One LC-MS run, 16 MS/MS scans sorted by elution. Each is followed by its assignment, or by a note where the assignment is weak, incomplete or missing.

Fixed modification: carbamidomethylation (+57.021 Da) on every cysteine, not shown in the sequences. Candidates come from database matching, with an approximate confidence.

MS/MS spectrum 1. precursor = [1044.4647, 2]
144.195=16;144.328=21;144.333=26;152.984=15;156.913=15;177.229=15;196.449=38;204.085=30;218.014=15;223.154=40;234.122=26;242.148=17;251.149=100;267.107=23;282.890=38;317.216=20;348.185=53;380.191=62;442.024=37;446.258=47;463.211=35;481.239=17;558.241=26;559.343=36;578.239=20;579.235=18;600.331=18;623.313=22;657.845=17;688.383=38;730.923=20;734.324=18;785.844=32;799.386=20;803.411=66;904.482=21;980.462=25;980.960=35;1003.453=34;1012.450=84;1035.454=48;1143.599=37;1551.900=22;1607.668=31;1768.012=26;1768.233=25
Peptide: LHETAAM(+15.99)AAQHSM(+15.99)VDDGSGK
Posterior probability: 0.90
Other candidates: none found
Mods: oxidation on M7 and oxidation on M13
Intensity explained: 35%
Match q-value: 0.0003
Protein match: Scinderin like a (scinla, A0A671V506)
Residues: 370-389
Order not fixed by the main ion series: L1-H2, M7-V14, G17-K20
Peak identities:
* 251.149 = b2
* 1012.450 = prec-CH4SO^2+
* 380.191 = b3
* 348.185 = y4
* 1035.454 = prec-H2O^2+
* 223.154 = a2
* 463.211 = y5
* 1607.668 = y16
* 623.313 = b6
* 578.239 = y6
* 481.239 = b4

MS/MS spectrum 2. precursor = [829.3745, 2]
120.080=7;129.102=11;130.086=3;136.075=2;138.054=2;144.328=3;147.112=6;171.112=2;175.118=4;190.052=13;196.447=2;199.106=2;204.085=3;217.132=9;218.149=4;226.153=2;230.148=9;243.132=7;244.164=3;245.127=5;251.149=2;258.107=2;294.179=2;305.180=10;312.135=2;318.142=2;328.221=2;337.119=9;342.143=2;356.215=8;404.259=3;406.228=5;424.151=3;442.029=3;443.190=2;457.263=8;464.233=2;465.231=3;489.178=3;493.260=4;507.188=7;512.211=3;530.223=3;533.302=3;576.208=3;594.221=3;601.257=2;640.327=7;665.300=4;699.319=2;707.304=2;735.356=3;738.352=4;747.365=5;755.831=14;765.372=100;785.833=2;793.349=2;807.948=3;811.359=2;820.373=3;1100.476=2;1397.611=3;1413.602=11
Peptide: FPPTDSYDSDETRK
Posterior probability: 0.99
Other candidates: none found
Mods: none
Intensity explained: 21%
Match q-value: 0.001
Protein match: Lysine--tRNA ligase (KARS1, A0A671XKX2)
Residues: 428-441
Order not fixed by the main ion series: P3-D5, S6-D8, S9-D10, T12-R13
Peak identities:
* 755.831 = y13^2+
* 129.102 = y1-H2O
* 1413.602 = y12
* 217.132 = a2
* 120.080 = imm F
* 147.112 = y1
* 245.127 = b2
* 533.302 = y4
* 130.086 = y1-NH3
* 404.259 = y3
* 735.356 = y6
* 707.304 = y12^2+
* 136.075 = imm Y
* 1100.476 = y9

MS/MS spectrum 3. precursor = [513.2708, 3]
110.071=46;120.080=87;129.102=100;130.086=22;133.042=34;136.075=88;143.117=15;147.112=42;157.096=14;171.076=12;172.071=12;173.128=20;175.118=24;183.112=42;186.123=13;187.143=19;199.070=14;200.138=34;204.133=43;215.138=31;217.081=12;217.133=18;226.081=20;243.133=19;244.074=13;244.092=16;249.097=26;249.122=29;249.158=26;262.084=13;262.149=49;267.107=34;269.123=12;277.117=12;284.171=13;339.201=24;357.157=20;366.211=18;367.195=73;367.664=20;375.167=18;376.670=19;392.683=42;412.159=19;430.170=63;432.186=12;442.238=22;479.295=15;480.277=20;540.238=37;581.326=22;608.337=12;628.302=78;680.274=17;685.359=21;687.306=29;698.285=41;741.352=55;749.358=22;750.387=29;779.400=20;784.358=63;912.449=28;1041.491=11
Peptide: QVGVLEGNLGETGHK
Posterior probability: 0.90
Other candidates: none found
Mods: none
Intensity explained: 29%
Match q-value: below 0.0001
Protein match: Keratin, type 1, gene c5 (krt1-c5, A0A671YCE0)
Residues: 306-320
Order not fixed by the main ion series: Q1-L5, G7-L9, G10-E11, T12-G13
Peak identities:
* 129.102 = y1-H2O
* 628.302 = y6
* 367.195 = b4-NH3
* 110.071 = imm H
* 147.112 = y1
* 200.138 = a2
* 912.449 = y9
* 130.086 = y1-NH3
* 442.238 = y4
* 779.400 = b8-H2O
* 480.277 = b5-NH3
* 366.211 = b4-H2O
* 479.295 = b5-H2O
* 284.171 = y2
* 608.337 = b6-H2O
* 1041.491 = y10
Further peaks fit a co-eluting peptide: EHYPNGVCTIYGK, 3+, precursor 513.24. Ions: y2 204.133, b2 267.107, b3 430.170, y5 581.326, b6 698.285, y6 741.352

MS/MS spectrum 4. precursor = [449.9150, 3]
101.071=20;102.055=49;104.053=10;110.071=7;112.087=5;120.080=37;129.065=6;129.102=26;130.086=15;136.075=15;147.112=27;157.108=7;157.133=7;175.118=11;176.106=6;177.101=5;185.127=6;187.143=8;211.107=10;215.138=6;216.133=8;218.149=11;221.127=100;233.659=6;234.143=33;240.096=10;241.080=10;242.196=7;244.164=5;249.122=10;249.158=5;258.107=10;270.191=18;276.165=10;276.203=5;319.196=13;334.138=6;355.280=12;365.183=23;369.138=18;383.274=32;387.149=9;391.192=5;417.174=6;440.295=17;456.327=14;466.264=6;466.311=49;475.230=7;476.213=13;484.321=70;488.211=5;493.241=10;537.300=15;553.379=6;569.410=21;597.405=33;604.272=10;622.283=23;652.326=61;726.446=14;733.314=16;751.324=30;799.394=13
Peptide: RIITLEEQMSK
Posterior probability: 0.99
Other candidates: none found
Mods: none
Intensity explained: 61%
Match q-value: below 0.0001
Protein match: Coronin (CORO1C, A0A671X2Y6)
Residues: 1161-1171
Order not fixed by the main ion series: R1-I2
Peak identities:
* 484.321 = b4
* 466.311 = b4-H2O
* 102.055 = imm E
* 597.405 = b5
* 234.143 = y2
* 383.274 = b3
* 751.324 = y6
* 147.112 = y1
* 129.102 = y1-H2O
* 622.283 = y5
* 365.183 = y3
* 569.410 = a5
* 101.071 = imm Q
* 369.138 = int(EEQ-H2O)
* 270.191 = b2
* 733.314 = y6-H2O
* 130.086 = y1-NH3
* 726.446 = b6
* 456.327 = a4
* 476.213 = y4-NH3
* 355.280 = a3
* 258.107 = int(EQ)
* 493.241 = y4
* 604.272 = y5-H2O
* 104.053 = imm M
* 240.096 = int(EQ-H2O)
* 387.149 = int(EEQ)
* 187.143 = int(IT-CO)
* 216.133 = y2-H2O
* 475.230 = y4-H2O
* 242.196 = a2
* 215.138 = int(IT)
* 233.659 = b4-H2O^2+
* 112.087 = imm R-NH3

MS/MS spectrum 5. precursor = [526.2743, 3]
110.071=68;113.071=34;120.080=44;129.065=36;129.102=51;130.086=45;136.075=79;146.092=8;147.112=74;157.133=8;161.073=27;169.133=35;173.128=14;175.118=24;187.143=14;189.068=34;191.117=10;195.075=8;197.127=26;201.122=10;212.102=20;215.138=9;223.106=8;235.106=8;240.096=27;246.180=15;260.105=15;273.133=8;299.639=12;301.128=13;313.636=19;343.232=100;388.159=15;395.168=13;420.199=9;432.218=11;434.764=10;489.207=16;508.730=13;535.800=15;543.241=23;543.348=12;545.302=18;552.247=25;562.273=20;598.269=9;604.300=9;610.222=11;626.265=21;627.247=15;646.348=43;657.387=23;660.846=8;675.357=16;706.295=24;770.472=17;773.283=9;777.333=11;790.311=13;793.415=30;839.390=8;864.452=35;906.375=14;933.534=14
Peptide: QQSYHYLNSLPVK
Posterior probability: 0.99
Other candidates: none found
Mods: none
Intensity explained: 56%
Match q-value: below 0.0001
Protein match: NPC intracellular cholesterol transporter 2 (NPC2, A0A671U8U5)
Residues: 124-136
Order not fixed by the main ion series: S3-Y4, S9-L10
Peak identities:
* 343.232 = y3
* 136.075 = imm Y
* 147.112 = y1
* 110.071 = imm H
* 129.102 = y1-H2O
* 130.086 = y1-NH3
* 169.133 = int(PV-CO)
* 240.096 = b2-NH3
* 197.127 = int(PV)
* 552.247 = b9-H2O^2+
* 657.387 = y6
* 626.265 = b5-H2O
* 313.636 = b5-H2O^2+
* 770.472 = y7
* 489.207 = b4-H2O
* 627.247 = b5-NH3
* 535.800 = y9^2+
* 388.159 = int(SYH)
* 246.180 = y2
* 933.534 = y8
* 173.128 = int(SL-CO)
* 508.730 = b8-H2O^2+
* 301.128 = int(YH)
* 395.168 = b6-H2O^2+
* 790.311 = b6-NH3
* 543.348 = y5
* 201.122 = int(SL)
* 660.846 = y11^2+
* 273.133 = int(YH-CO)

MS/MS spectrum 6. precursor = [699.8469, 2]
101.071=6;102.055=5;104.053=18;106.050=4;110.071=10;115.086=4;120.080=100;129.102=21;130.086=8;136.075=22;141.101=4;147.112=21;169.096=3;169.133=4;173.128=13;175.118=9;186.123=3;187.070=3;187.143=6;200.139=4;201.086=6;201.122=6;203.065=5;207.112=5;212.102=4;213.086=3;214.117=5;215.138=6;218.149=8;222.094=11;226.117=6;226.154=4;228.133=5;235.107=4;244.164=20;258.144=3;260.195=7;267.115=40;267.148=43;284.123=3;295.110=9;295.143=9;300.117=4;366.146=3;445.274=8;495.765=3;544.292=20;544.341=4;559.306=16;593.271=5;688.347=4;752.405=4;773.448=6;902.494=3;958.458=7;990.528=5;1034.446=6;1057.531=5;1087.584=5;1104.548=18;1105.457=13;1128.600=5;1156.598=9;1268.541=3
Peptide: FFSDETQVNIAK
Posterior probability: 0.99
Other candidates: none found
Mods: none
Intensity explained: 42%
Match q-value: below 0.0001
Protein match: E3 UFM1-protein ligase 1 (UFL1, A0A671U920)
Residues: 565-576
Order not fixed by the main ion series: S3-D4, T6-Q7, N9-I10
Peak identities:
* 120.080 = imm F
* 267.148 = a2
* 147.112 = y1
* 129.102 = y1-H2O
* 1104.548 = y10
* 295.143 = b2
* 445.274 = y4
* 130.086 = y1-NH3
* 218.149 = y2
* 201.122 = y2-NH3
* 773.448 = y7
* 101.071 = imm Q
* 102.055 = imm E
* 544.341 = y5
* 200.139 = y2-H2O
* 902.494 = y8

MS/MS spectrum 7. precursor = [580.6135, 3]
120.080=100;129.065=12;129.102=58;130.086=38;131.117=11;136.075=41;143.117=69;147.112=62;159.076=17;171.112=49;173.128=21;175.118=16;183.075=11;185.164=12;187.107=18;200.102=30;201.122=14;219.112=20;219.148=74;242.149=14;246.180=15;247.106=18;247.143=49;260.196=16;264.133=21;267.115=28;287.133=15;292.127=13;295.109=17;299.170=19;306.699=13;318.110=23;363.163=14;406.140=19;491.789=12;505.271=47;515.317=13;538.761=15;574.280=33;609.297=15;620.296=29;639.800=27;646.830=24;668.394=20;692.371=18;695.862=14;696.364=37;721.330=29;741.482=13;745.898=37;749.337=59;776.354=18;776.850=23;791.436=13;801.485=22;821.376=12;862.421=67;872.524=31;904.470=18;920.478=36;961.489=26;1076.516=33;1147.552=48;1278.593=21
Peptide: VAQYMADVLEDSRDK
Posterior probability: 0.99
Other candidates: none found
Mods: none
Intensity explained: 54%
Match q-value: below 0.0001
Protein match: V-type proton ATPase subunit C (ATP6V1C1, A0A671V992)
Residues: 72-86
Order not fixed by the main ion series: V1-A2, S12-D14
Peak identities:
* 143.117 = a2
* 862.421 = y7
* 147.112 = y1
* 749.337 = y6
* 129.102 = y1-H2O
* 171.112 = b2
* 1147.552 = y10
* 505.271 = y4
* 136.075 = imm Y
* 130.086 = y1-NH3
* 574.280 = y10^2+
* 1076.516 = y9
* 200.102 = int(AQ)
* 620.296 = y5
* 721.330 = y12^2+
* 267.115 = int(YM-CO)
* 639.800 = y11^2+
* 961.489 = y8
* 776.850 = y13-NH3^2+
* 318.110 = int(MAD)
* 1278.593 = y11
* 264.133 = int(QY-CO)
* 299.170 = b3
* 776.354 = y13-H2O^2+
* 295.109 = int(YM)
* 538.761 = y9^2+
* 363.163 = int(AQY)
* 292.127 = int(QY)

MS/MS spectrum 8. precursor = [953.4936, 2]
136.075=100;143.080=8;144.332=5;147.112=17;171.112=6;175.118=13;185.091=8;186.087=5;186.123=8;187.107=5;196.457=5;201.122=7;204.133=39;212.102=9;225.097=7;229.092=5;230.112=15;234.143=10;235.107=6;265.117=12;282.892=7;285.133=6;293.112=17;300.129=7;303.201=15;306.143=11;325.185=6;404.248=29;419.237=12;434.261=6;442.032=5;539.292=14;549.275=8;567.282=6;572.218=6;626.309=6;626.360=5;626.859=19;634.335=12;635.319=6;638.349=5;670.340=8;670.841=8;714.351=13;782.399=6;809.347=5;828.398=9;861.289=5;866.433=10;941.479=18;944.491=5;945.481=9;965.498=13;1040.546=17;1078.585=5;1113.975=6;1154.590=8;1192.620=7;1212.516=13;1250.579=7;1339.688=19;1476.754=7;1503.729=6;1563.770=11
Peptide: GATLSHFNIVNNAYTVGK
Posterior probability: 0.99
Other candidates: none found
Mods: none
Intensity explained: 67%
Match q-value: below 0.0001
Protein match: Medium-chain acyl-CoA ligase ACSF2, mitochondrial (ACSF2, A0A671YHJ5)
Residues: 268-285
Order not fixed by the main ion series: G1-T3
Peak identities:
* 136.075 = imm Y
* 204.133 = y2
* 404.248 = y4
* 941.479 = b9
* 1040.546 = b10
* 147.112 = y1
* 303.201 = y3
* 230.112 = b3
* 539.292 = a6
* 965.498 = y9
* 714.351 = b7
* 265.117 = int(YT)
* 1563.770 = y14
* 866.433 = y8
* 828.398 = b8
* 212.102 = b3-H2O
* 549.275 = b6-H2O
* 670.841 = b13^2+ 13C
* 1154.590 = b11
* 670.340 = b13^2+
* 186.123 = y2-H2O
* 225.097 = int(SH)
* 201.122 = int(LS)
* 1192.620 = y11
* 1476.754 = y13
* 300.129 = int(NNA)
* 567.282 = b6
* 325.185 = b4-H2O
* 782.399 = y14^2+
* 285.133 = int(HF)
* 235.107 = int(AY)
* 626.309 = b12-NH3^2+
* 229.092 = int(NN)
* 186.087 = int(NA)
* 944.491 = prec-H2O^2+
* 638.349 = y6
* 1078.585 = y10
* 187.107 = y2-NH3

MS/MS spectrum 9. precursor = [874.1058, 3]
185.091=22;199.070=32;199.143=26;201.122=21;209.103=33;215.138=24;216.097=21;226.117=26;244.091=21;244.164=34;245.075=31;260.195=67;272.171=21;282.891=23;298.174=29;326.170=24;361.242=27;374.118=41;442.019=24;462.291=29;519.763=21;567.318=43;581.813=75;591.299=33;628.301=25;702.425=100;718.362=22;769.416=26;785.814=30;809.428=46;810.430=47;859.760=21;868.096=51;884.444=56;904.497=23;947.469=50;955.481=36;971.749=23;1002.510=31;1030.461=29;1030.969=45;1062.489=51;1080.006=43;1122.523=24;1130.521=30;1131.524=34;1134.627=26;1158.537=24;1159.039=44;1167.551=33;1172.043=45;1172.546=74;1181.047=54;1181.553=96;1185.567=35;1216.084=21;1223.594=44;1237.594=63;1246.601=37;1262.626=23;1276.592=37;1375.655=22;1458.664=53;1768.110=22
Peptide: LQRELEDATESADAMNREVTTLK
Posterior probability: 0.90
Other candidates: none found
Mods: none
Intensity explained: 46%
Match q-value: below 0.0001
Protein match: Myosin-9 (MYH9, A0A671YF00)
Residues: 1910-1932
Order not fixed by the main ion series: L1-E6, T9-E10, S11-D13, A14-E18
Peak identities:
* 1181.553 = y21-NH3^2+
* 581.813 = y10^2+
* 1172.546 = b21-H2O^2+ 13C
* 260.195 = y2
* 1237.594 = b22^2+
* 884.444 = b7
* 1181.047 = b21^2+
* 1458.664 = b13
* 868.096 = prec-H2O^3+
* 1172.043 = b21-H2O^2+
* 1030.969 = b18^2+ 13C
* 1080.006 = b19^2+
* 955.481 = b8
* 1185.567 = b10
* 1167.551 = b10-H2O
* 245.075 = int(ED)
* 1130.521 = b20^2+
* 1030.461 = b18^2+
* 462.291 = y4
* 361.242 = y3
* 769.416 = b6
* 215.138 = int(TL)
* 718.362 = y13^2+
* 201.122 = int(VT)
* 519.763 = b9-H2O^2+

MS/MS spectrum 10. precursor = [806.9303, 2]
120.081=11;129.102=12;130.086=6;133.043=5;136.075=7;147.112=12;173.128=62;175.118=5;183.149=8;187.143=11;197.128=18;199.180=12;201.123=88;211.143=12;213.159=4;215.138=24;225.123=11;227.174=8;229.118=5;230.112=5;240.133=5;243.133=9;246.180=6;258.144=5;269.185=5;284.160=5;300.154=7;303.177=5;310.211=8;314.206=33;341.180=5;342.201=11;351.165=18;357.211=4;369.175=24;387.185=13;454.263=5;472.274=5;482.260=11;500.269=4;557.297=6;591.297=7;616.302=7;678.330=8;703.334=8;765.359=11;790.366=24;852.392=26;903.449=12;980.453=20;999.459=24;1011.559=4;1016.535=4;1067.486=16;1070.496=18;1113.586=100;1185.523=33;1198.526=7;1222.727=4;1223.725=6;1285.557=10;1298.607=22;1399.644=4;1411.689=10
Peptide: ELGSIPLISSPSEQR
Posterior probability: 0.99
Other candidates: none found
Mods: none
Intensity explained: 32%
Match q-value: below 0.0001
Protein match: Syntaxin-12 (STX12, A0A671W866)
Residues: 95-109
Order not fixed by the main ion series: E1-L2, P11-E13
Peak identities:
* 1113.586 = y10
* 790.366 = y7
* 369.175 = b4-H2O
* 215.138 = a2
* 387.185 = b4
* 903.449 = y8
* 482.260 = b5-H2O
* 225.123 = b2-H2O
* 243.133 = b2
* 703.334 = y6
* 300.154 = b3
* 616.302 = y5
* 557.297 = y10^2+
* 472.274 = a5
* 175.118 = y1
* 240.133 = int(LGS-H2O)
* 303.177 = y2
* 258.144 = int(LGS)
* 1016.535 = y9
* 500.269 = b5
Further peaks fit a co-eluting peptide: TVILDAFSSSSEEVK, 2+, precursor 806.41. Ions: y1 147.112, b2 201.123, y2 246.180, b3 314.206, y5 591.297, y6 678.330, y7 765.359, y8 852.392, y9 999.459, y10 1070.496, y11 1185.523, y12 1298.607, y13 1411.689

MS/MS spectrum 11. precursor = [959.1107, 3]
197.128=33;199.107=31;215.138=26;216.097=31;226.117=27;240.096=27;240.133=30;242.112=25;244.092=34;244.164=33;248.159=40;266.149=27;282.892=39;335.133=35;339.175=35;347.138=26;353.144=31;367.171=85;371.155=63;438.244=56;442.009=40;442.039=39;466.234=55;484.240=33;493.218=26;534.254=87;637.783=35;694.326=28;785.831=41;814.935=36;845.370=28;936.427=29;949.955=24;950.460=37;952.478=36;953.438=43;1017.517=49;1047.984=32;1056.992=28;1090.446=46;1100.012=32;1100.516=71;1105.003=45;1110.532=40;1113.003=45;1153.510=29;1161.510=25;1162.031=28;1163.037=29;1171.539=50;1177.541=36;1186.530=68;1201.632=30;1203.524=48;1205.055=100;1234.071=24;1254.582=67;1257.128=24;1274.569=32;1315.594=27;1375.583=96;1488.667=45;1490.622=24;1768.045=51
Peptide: SVCDSKPADSVQLLGDLMNQSHASCR
Posterior probability: 0.90
Other candidates: none found
Mods: only the fixed ones
Intensity explained: 26%
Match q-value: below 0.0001
Protein match: N-acetylgalactosamine kinase (GALK2, A0A671VW61)
Residues: 352-377
Order not fixed by the main ion series: S1-C3, D4-K6, P7-A8, D9-Q12, G15-D16, M18-H22, A23-R26
Peak identities:
* 1375.583 = y12
* 1100.516 = y20^2+ 13C
* 371.155 = int(PADS)
* 1203.524 = y10
* 1090.446 = y9
* 1488.667 = y13
* 953.438 = prec-NH3^3+
* 950.460 = b18-NH3^2+
* 637.783 = b12^2+
* 1274.569 = b12
* 1100.012 = y20^2+
* 694.326 = b13^2+
* 845.370 = b8
* 347.138 = b3
* 493.218 = y4
* 949.955 = b18-H2O^2+

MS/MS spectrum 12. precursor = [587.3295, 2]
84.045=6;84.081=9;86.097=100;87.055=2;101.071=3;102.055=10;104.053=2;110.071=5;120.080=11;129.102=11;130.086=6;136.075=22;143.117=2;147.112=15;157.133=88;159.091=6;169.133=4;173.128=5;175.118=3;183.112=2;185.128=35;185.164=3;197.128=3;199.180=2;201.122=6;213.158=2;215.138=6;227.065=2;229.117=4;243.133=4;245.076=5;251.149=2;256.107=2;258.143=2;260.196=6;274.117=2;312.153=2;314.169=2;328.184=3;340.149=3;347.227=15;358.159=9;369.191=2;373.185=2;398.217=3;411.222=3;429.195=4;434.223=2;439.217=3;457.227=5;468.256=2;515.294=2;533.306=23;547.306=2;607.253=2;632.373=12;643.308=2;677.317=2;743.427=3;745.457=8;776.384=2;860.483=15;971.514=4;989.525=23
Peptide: ALEDLVWSIK
Posterior probability: 0.99
Other candidates: none found
Mods: none
Intensity explained: 84%
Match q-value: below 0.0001
Protein match: Mixed lineage kinase domain like pseudokinase (MLKL, A0A671U353)
Residues: 37-46
Order not fixed by the main ion series: A1-L2
Peak identities:
* 86.097 = imm L/I
* 157.133 = a2
* 185.128 = b2
* 533.306 = y4
* 989.525 = y8
* 347.227 = y3
* 860.483 = y7
* 147.112 = y1
* 632.373 = y5
* 129.102 = y1-H2O
* 102.055 = imm E
* 358.159 = int(LED)
* 84.081 = imm K-NH3
* 745.457 = y6
* 84.045 = imm E-H2O
* 130.086 = y1-NH3
* 215.138 = int(LE-CO)
* 260.196 = y2
* 159.091 = imm W
* 201.122 = int(SI)
* 245.076 = int(ED)
* 173.128 = int(SI-CO)
* 457.227 = int(EDLV)
* 243.133 = int(LE)
* 971.514 = y8-H2O
* 429.195 = b4
* 229.117 = int(DL)
* 185.164 = int(LV-CO)
* 328.184 = int(DLV)
* 340.149 = int(LED-H2O)
* 274.117 = int(WS)
* 256.107 = int(WS-H2O)
* 515.294 = y4-H2O
* 373.185 = int(VWS)
* 227.065 = int(ED-H2O)
* 213.158 = int(LV)
* 314.169 = b3
* 183.112 = int(SI-H2O)

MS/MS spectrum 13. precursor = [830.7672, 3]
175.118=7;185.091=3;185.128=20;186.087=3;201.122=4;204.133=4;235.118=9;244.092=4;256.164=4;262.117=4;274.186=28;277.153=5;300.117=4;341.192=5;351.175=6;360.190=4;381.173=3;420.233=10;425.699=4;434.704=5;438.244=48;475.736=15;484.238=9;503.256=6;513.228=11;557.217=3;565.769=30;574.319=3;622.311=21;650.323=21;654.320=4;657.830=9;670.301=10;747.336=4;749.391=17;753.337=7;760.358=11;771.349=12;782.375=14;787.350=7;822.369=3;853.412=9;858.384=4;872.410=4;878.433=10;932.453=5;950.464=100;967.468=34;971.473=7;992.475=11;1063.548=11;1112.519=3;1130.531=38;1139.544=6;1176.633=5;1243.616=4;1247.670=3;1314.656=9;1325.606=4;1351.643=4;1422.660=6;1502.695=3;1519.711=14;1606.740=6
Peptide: SPDEGAITPVYLALLPAGATDPHGK
Posterior probability: 0.70
Other candidates: PSDEGAITPVYLALLPAGATDPHGK, 0.25
Peak identities for the leading candidate:
* 950.464 = y10
* 438.244 = y4
* 1130.531 = b11
* 967.468 = b10
* 185.128 = int(AI)
* 475.736 = y10^2+
* 782.375 = y8
* 771.349 = b8
* 1063.548 = y11
* 513.228 = int(PAGATD)
* 670.301 = b7
* 420.233 = y4-H2O
* 235.118 = int(PH)
* 1314.656 = b13
* 853.412 = y9
* 753.337 = b8-H2O
* 932.453 = y10-H2O
* 1176.633 = y12
* 277.153 = int(YL)
* 341.192 = y3
* 360.190 = int(PVY)
* 1243.616 = b12
* 204.133 = y2
* 654.320 = y6
* 300.117 = b3
* 557.217 = b6
* 185.091 = b2
* 1112.519 = b11-H2O
* 1247.670 = y13

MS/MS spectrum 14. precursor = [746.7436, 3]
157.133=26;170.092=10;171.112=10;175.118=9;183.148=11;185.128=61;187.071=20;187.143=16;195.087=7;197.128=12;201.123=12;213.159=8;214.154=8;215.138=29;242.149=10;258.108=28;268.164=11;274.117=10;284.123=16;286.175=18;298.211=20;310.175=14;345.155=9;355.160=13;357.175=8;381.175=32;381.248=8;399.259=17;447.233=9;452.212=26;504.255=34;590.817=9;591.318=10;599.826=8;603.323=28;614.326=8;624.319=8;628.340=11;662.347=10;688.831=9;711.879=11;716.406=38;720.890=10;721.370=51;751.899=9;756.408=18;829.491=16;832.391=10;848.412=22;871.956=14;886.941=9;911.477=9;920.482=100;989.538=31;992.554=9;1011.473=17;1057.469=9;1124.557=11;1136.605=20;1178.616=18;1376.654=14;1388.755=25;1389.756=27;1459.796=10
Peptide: LALTPPADAPIGEYILVGHYK
Posterior probability: 0.99
Other candidates: none found
Mods: none
Intensity explained: 65%
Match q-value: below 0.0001
Protein match: Protein-glutamine gamma-glutamyltransferase 2 (A0A671URP0)
Residues: 111-131
Order not fixed by the main ion series: L1-A2, P6-D8, P10-I11, G12-E13, Y20-K21
Peak identities:
* 920.482 = y17^2+
* 185.128 = b2
* 716.406 = y6
* 504.255 = y4
* 381.175 = int(PPAD)
* 215.138 = int(LT)
* 603.323 = y5
* 258.108 = int(ADA)
* 1389.756 = y12 13C
* 157.133 = a2
* 452.212 = int(PPADA)
* 1388.755 = y12
* 298.211 = b3
* 187.071 = int(AD)
* 1178.616 = y10
* 286.175 = int(ALT)
* 399.259 = b4
* 187.143 = int(LT-CO)
* 284.123 = int(PAD)
* 829.491 = y7
* 871.956 = y16^2+
* 310.175 = y2
* 355.160 = int(PADA)
* 197.128 = int(LT-H2O)
* 268.164 = int(PIG)
* 171.112 = int(IG)
* 1459.796 = y13
* 911.477 = y17-H2O^2+
* 447.233 = y3
* 992.554 = y8
* 213.159 = int(LV)
* 381.248 = b4-H2O
* 195.087 = int(GH)

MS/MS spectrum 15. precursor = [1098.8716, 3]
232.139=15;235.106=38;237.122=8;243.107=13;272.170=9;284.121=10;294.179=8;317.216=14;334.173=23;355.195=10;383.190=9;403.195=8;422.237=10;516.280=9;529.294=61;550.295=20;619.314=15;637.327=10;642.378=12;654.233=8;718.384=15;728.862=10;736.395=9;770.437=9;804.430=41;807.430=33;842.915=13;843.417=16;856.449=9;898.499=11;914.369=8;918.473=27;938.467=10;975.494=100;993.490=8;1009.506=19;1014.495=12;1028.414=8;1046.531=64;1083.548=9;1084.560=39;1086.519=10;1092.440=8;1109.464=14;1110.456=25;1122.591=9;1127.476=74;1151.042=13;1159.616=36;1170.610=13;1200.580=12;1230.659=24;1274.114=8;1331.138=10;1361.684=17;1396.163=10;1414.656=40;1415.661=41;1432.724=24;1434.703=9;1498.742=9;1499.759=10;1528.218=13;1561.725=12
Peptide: TGGPEDDLENVPPINQSVAMAIAGNPFNTLGR
Posterior probability: 0.90
Other candidates: none found
Mods: none
Intensity explained: 49%
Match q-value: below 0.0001
Protein match: Dedicator of cytokinesis 8 (DOCK8, A0A671TUV6)
Residues: 1197-1228
Order not fixed by the main ion series: T1-E9, P12-V18, P26-L30, G31-R32
Peak identities:
* 975.494 = y9
* 1127.476 = b11
* 1046.531 = y10
* 804.430 = y7
* 1084.560 = y21^2+
* 1159.616 = y11
* 918.473 = y8
* 1110.456 = b11-NH3
* 1432.724 = y14
* 1230.659 = y12
* 550.295 = int(PPINQ)
* 1361.684 = y13
* 232.139 = y2
* 1109.464 = b11-H2O
* 243.107 = int(NQ)
* 422.237 = int(PPIN)
* 637.327 = int(PPINQS)
* 284.121 = int(GPE)
* 1028.414 = b10
* 294.179 = int(VPP)
* 914.369 = b9
* 654.233 = b7-H2O

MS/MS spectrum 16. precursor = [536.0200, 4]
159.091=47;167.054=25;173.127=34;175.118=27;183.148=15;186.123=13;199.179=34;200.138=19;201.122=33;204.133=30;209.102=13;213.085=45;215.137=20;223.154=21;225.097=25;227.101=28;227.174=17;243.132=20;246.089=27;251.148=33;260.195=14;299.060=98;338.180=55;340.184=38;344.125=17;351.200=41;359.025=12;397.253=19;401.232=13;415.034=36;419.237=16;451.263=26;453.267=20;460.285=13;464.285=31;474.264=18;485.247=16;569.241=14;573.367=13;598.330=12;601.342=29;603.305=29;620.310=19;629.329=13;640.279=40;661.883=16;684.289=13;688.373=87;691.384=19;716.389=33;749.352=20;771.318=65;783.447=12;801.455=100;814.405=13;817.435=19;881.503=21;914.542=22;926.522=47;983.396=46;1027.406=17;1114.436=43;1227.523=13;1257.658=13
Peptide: ISGWTHAMPDMIISHLFGK
Posterior probability: 0.99
Other candidates: none found
Mods: none
Intensity explained: 36%
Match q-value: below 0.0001
Protein match: N-myc downstream regulated 1a (NDRG1, A0A671Y858)
Residues: 192-210
Order not fixed by the main ion series: I1-S2, G3-M8, P9-M11, G18-K19
Peak identities:
* 801.455 = y7
* 688.373 = y6
* 338.180 = int(ISH)
* 159.091 = imm W
* 351.200 = y3
* 173.127 = a2
* 201.122 = b2
* 464.285 = y4
* 204.133 = y2
* 601.342 = y5
* 451.263 = int(IISH)
* 914.542 = y8
* 344.125 = int(MPD)
* 485.247 = int(SHLF)
* 1227.523 = b11
* 186.123 = y2-H2O
* 401.232 = y7^2+
* 629.329 = y11^2+
* 1257.658 = y11
* 783.447 = y7-H2O

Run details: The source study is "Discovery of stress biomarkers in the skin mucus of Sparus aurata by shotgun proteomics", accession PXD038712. The sample under study is from Sparus aurata. Experimental condition: material: skin mucus; treatment: hypoxia. Cleavage enzyme: trypsin. Instrument for these spectra: Q Exactive.